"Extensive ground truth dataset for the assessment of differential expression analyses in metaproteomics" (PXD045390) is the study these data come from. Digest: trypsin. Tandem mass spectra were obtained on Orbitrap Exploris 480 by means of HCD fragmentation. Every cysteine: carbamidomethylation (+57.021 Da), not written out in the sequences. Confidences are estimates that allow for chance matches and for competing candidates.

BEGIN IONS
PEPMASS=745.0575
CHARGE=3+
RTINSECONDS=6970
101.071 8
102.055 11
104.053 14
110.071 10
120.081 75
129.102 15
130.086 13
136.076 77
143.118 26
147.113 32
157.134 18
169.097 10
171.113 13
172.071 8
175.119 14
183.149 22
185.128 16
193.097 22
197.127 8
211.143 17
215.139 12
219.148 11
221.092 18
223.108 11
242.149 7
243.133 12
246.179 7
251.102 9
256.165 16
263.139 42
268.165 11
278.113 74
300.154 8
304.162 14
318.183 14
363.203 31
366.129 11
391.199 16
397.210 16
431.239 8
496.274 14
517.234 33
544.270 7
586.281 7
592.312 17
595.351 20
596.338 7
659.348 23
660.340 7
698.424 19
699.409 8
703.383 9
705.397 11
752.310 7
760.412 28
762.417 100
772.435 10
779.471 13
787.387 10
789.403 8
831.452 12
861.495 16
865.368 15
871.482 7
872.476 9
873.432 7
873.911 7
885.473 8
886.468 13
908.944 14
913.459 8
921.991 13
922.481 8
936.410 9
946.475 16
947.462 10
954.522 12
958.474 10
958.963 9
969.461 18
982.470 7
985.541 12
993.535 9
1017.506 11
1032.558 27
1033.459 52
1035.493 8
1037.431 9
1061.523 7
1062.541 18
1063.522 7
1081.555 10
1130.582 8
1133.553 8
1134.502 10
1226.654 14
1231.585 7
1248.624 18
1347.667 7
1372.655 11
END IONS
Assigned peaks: 147.11 [y1 +K], 246.18 [y2 +V], 592.31 [y5 +M(ox)QA], 705.40 [y6 +L], 762.42 [y7 +G], 861.50 [y8 +V], 431.24 [y8++], 1032.56 [y10 +GN], 1248.62 [y12 +SE], 1347.67 [y13 +V], 921.99 [y18++], 221.09 [b2 +GY], 278.11 [b3 +G], 391.20 [b4 +L], 787.39 [b8], 886.47 [b9 +V], 985.54 [b10 +V], 1372.66 [b14], 129.10 [y1-H2O], 130.09 [y1-NH3], 1231.59 [y12-NH3], 913.46 [y18-NH3++], 193.10 [a2], 363.20 [a4], 268.17 [int(GLP)], 300.15 [int(IGE)], 397.21 [int(PIGE)], 496.27 [int(PIGEV)], 101.07 [imm Q], 102.06 [imm E], 104.05 [imm M], 136.08 [imm Y]
Peptide call: GYGLPIGEVVSEGNVGLM(ox)QAVK 0.99
Molecular formula: C98H161N25O32S | Mass error: +2.1 ppm | Intensity explained: 41% | Residues the ladder does not order: G1-Y2, P5-E8, S11-E12, G13-N14, M18-A20
Likely also present: ALAITALGNEFTPAGEM(ox)IDER (3+), giving 175.12 [y1], 185.13 [b2], 256.17 [b3], 304.16 [y2], 865.37 [y7], 936.41 [y8], 954.52 [b10], 1033.46 [y9], 1134.50 [y10]